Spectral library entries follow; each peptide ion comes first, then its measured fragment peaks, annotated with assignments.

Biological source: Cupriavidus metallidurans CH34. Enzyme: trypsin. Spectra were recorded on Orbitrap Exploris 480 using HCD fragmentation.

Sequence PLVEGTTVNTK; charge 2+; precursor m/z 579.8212
#1 Peak: 551.40 / 100
#2 Peak: 183.15 / 97 (a2)
#3 Peak: 211.14 / 77 (b2)
#4 Peak: 948.50 / 35 (y9)
#5 Peak: 849.43 / 27 (y8)
#6 Peak: 720.39 / 23 (y7)
#7 Peak: 362.20 / 22 (y3)
#8 Peak: 480.33 / 19
#9 Peak: 253.17 / 16
#10 Peak: 270.19 / 14
#11 Peak: 1061.58 / 14 (y10)
#12 Peak: 310.21 / 11 (b3)
#13 Peak: 831.42 / 10 (y8-H2O)
#14 Peak: 452.33 / 9
#15 Peak: 185.16 / 9 (int. LV-CO)
#16 Peak: 461.27 / 8 (y4)
#17 Peak: 248.16 / 8 (y2)
#18 Peak: 470.22 / 7
#19 Peak: 345.18 / 7 (y3-NH3)
#20 Peak: 479.34 / 6
#21 Peak: 129.10 / 6 (y1-H2O)
#22 Peak: 147.11 / 5 (y1)
#23 Peak: 562.32 / 5 (y5)
#24 Peak: 930.49 / 5 (y9-H2O)
#25 Peak: 832.42 / 5
#26 Peak: 201.12 / 4 (int. TV)
#27 Peak: 452.21 / 4
#28 Peak: 229.12 / 4 (int. VE)
#29 Peak: 931.48 / 4 (y9-NH3)
#30 Peak: 439.26 / 4 (b4)
#31 Peak: 213.16 / 4 (int. LV)
#32 Peak: 663.37 / 4 (y6)
#33 Peak: 371.15 / 3
#34 Peak: 242.11 / 3
#35 Peak: 130.09 / 3 (y1-NH3)
#36 Peak: 551.31 / 3
#37 Peak: 353.15 / 3
#38 Peak: 216.10 / 3 (int. NT)
#39 Peak: 680.36 / 3 (b7-H2O)
#40 Peak: 344.19 / 3 (y3-H2O)
#41 Peak: 228.17 / 3
#42 Peak: 488.23 / 2
#43 Peak: 569.29 / 2
#44 Peak: 702.38 / 2 (y7-H2O)
#45 Peak: 230.15 / 2 (y2-H2O)
#46 Peak: 341.18 / 2
#47 Peak: 282.22 / 2 (a3)
#48 Peak: 315.16 / 2 (int. TVN)
#49 Peak: 1043.57 / 2 (y10-H2O)
#50 Peak: 703.36 / 2 (y7-NH3)
#51 Peak: 619.35 / 2
#52 Peak: 535.41 / 2
#53 Peak: 463.30 / 2
#54 Peak: 813.41 / 2
#55 Peak: 912.48 / 2
#56 Peak: 424.22 / 1
#57 Peak: 685.33 / 1
#58 Peak: 411.26 / 1 (a4)
#59 Peak: 460.24 / 1
#60 Peak: 442.23 / 1
#61 Peak: 662.35 / 1
#62 Peak: 369.17 / 1
#63 Peak: 136.08 / 1
#64 Peak: 574.28 / 1
Probability correct: 99%

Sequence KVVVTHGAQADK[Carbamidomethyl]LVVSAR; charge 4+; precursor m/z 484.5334
#1 Peak: 599.29 / 100
#2 Peak: 531.32 / 72 (y5)
#3 Peak: 432.26 / 59 (y4)
#4 Peak: 712.38 / 42
#5 Peak: 334.18 / 42
#6 Peak: 710.33 / 38
#7 Peak: 644.41 / 36 (y6)
#8 Peak: 342.69 / 36
#9 Peak: 308.17 / 34
#10 Peak: 333.19 / 34 (y3)
#11 Peak: 240.10 / 33
#12 Peak: 175.12 / 31 (y1)
#13 Peak: 727.35 / 30
#14 Peak: 171.15 / 30
#15 Peak: 239.11 / 27
#16 Peak: 419.20 / 27
#17 Peak: 183.15 / 24
#18 Peak: 199.14 / 23
#19 Peak: 385.22 / 22
#20 Peak: 471.23 / 20
#21 Peak: 401.23 / 18
#22 Peak: 840.44 / 17
#23 Peak: 257.12 / 16 (int. GAQ)
#24 Peak: 488.26 / 16
#25 Peak: 292.13 / 16
#26 Peak: 636.36 / 15 (y12++)
#27 Peak: 406.90 / 15
#28 Peak: 169.10 / 14
#29 Peak: 571.30 / 14
#30 Peak: 704.89 / 13 (y13++)
#31 Peak: 838.38 / 13
#32 Peak: 355.17 / 13
#33 Peak: 186.12 / 13
#34 Peak: 242.15 / 12
#35 Peak: 355.67 / 12
#36 Peak: 582.26 / 12
#37 Peak: 429.18 / 12
#38 Peak: 684.39 / 12
#39 Peak: 709.34 / 12
#40 Peak: 755.41 / 11 (y14++)
#41 Peak: 364.18 / 10
#42 Peak: 879.43 / 10
#43 Peak: 619.30 / 10
#44 Peak: 158.09 / 10 (y1-NH3)
#45 Peak: 197.13 / 10
#46 Peak: 496.27 / 10
#47 Peak: 1015.59 / 10 (y9)
#48 Peak: 399.70 / 9
#49 Peak: 300.15 / 9
#50 Peak: 387.16 / 9
#51 Peak: 290.16 / 9
#52 Peak: 301.13 / 9
#53 Peak: 547.26 / 9
#54 Peak: 211.14 / 8 (b2-NH3)
#55 Peak: 621.30 / 8
#56 Peak: 823.41 / 8
#57 Peak: 546.28 / 8
#58 Peak: 284.12 / 8
#59 Peak: 829.53 / 8 (y7)
#60 Peak: 682.33 / 8
#61 Peak: 695.35 / 8
#62 Peak: 667.35 / 7
#63 Peak: 338.18 / 7 (int. VTH)
#64 Peak: 316.16 / 7 (y3-NH3)
Probability correct: 90%

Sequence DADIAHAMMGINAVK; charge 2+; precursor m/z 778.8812
#1 Peak: 302.10 / 100 (b3)
#2 Peak: 1071.55 / 66 (y10)
#3 Peak: 623.28 / 59 (b6)
#4 Peak: 1013.42 / 58 (b10)
#5 Peak: 826.38 / 47
#6 Peak: 863.45 / 46 (y8)
#7 Peak: 1126.52 / 44 (b11)
#8 Peak: 934.50 / 40 (y9)
#9 Peak: 1142.60 / 40 (y11)
#10 Peak: 185.09 / 38
#11 Peak: 209.10 / 36 (int. AH)
#12 Peak: 1542.05 / 33
#13 Peak: 187.07 / 32 (b2)
#14 Peak: 943.45 / 32
#15 Peak: 201.12 / 30
#16 Peak: 246.18 / 29 (y2)
Probability correct: 99%